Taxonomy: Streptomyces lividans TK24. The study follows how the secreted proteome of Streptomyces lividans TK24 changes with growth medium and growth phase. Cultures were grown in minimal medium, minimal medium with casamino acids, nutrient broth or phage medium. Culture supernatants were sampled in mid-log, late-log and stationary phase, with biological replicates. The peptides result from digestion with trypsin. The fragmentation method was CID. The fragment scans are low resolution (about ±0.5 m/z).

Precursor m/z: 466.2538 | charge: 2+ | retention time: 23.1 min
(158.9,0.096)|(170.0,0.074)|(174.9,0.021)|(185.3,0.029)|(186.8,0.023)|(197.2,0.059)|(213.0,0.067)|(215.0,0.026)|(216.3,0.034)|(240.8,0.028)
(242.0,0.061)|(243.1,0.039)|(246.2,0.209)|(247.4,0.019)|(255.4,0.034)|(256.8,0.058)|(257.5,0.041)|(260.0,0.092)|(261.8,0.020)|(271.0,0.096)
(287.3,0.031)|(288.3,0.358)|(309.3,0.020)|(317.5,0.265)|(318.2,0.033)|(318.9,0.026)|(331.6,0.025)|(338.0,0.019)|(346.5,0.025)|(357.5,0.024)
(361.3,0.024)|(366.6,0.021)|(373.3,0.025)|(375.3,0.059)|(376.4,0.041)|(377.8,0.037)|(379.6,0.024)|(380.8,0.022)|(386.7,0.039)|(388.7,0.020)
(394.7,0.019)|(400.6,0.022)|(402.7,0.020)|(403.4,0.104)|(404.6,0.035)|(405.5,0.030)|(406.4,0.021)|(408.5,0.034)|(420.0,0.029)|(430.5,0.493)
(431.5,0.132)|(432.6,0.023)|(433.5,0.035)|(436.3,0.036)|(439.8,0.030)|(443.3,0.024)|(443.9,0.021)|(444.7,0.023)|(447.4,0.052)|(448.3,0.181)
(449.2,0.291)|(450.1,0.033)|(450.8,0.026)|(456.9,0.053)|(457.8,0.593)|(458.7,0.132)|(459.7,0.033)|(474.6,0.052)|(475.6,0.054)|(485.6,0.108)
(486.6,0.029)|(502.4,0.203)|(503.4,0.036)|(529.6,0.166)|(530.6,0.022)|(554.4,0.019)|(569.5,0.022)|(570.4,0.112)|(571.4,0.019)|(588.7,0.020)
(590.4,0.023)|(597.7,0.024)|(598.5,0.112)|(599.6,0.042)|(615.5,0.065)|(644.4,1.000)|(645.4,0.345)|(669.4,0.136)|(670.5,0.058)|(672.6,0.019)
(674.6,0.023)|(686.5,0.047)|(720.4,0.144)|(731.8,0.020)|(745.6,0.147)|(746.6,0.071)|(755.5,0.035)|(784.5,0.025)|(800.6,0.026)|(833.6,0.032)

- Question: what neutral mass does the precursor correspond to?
  930.493 Da, from (m/z − 1.00728) × 2.

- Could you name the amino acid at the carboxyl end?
  Arginine, symbol R.

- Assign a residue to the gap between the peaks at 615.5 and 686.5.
  The observed gap, 71.0, agrees with the residue mass of alanine (A), 71.0.

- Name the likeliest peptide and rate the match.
  WTDVLAAR (secure)

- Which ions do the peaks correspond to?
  {"y2": 246.2, "y3": 317.5, "y4": 430.5, "y5": 529.6, "y6": 644.4, "y7": 745.6, "b2": 288.3, "b3": 403.4, "b4": 502.4, "b5": 615.5, "b6": 686.5, "a3": 375.3, "y4 iso1": 431.5, "b4 iso1": 503.4, "y5 iso1": 530.6, "y6 iso1": 645.4, "y7 iso1": 746.6}

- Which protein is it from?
  Secreted protein (SLIV_23230, A0ABN4DXZ7), residues 260 to 267.

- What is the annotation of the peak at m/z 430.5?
  The ion observed at m/z 430.5 is y4. It represents the last 4 residues (LAAR), charge 1+.

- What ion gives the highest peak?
  That peak, m/z 644.4, is y6: the last 6 residues (DVLAAR), charge 1+.